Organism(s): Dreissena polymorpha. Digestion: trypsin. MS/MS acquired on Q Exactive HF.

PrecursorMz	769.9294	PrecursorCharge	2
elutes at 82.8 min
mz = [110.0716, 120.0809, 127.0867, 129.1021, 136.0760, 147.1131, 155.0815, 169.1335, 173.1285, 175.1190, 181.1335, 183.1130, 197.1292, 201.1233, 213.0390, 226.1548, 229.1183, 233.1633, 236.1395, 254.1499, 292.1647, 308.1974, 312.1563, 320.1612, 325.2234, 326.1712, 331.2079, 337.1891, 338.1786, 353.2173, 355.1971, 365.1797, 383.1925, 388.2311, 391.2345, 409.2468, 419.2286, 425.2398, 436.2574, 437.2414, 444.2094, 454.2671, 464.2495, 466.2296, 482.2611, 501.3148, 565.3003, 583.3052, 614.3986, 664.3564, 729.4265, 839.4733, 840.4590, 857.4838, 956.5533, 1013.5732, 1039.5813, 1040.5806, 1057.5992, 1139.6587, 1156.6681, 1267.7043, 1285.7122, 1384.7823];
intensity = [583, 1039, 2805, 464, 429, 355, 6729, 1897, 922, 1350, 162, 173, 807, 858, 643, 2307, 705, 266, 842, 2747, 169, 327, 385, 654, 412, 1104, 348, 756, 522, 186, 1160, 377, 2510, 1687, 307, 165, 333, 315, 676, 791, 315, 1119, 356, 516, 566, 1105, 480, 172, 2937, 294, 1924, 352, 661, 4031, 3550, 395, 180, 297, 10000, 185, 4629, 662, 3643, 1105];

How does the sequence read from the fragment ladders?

The precursor sits at m/z 769.9294 with charge 2+, so the neutral mass is 1537.844 Da.

In the y series, reading runs from the C-terminus and begins at water plus a proton (19.018):
y1 175.1190: +156.1012 = R
y? 331.2079: +156.0889 = tentatively R, or G + V, order unknown
y? 388.2311: +57.0232 = G
y? 501.3148: +113.0837 = L/I
y? 614.3986: +113.0838 = L/I
y? 729.4265: +115.0279 = D
y? 857.4838: +128.0573 = Q
y? 956.5533: +99.0695 = V
y? 1057.5992: +101.0459 = T
y? 1156.6681: +99.0689 = V
y? 1285.7122: +129.0441 = E
y? 1384.7823: +99.0701 = V
Delta mass, final y ion to intact peptide (MH+): 154.07 = tentatively G + P, order unknown

In the b series, reading runs from the N-terminus and begins at a proton (1.007):
b2 155.0815: +154.0742 = tentatively G + P, order unknown
b3 254.1499: +99.0684 = V
b4 383.1925: +129.0426 = E
b5 482.2611: +99.0686 = V
b6 583.3052: +101.0441 = T

These steps get as far as [154.0742 Da]VEVTVQDLLG[156.0889 Da]R, leaving the gaps open. Each L may be isoleucine.

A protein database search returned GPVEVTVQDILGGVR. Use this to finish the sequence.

GP accounts for the 154.0742 gap (calc. 154.074).
GV accounts for the 156.0889 gap (calc. 156.090).
The peptide's calculated mass is 1537.846 Da.

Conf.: 99%
Annotated peaks:
| m/z | ion |
|---|---|
| 127.0867 | a2 |
| 155.0815 | b2 |
| 169.1335 | int(PV-CO) |
| 173.1285 | int(VT-CO) |
| 175.1190 | y1 |
| 183.1130 | int(VT-H2O) |
| 197.1292 | int(PV) |
| 201.1233 | int(VT) |
| 226.1548 | a3 |
| 229.1183 | int(VE) |
| 236.1395 | b3-H2O |
| 254.1499 | b3 |
| 326.1712 | int(PVE) |
| 331.2079 | y3 |
| 355.1971 | a4 |
| 365.1797 | b4-H2O |
| 383.1925 | b4 |
| 388.2311 | y4 |
| 425.2398 | int(PVEV) |
| 444.2094 | int(TVQD) |
| 454.2671 | a5 |
| 464.2495 | b5-H2O |
| 482.2611 | b5 |
| 501.3148 | y5 |
| 565.3003 | b6-H2O |
| 583.3052 | b6 |
| 614.3986 | y6 |
| 729.4265 | y7 |
| 839.4733 | y8-H2O |
| 840.4590 | y8-NH3 |
| 857.4838 | y8 |
| 956.5533 | y9 |
| 1039.5813 | y10-H2O |
| 1040.5806 | y10-NH3 |
| 1057.5992 | y10 |
| 1156.6681 | y11 |
| 1267.7043 | y12-H2O |
| 1285.7122 | y12 |
| 1384.7823 | y13 |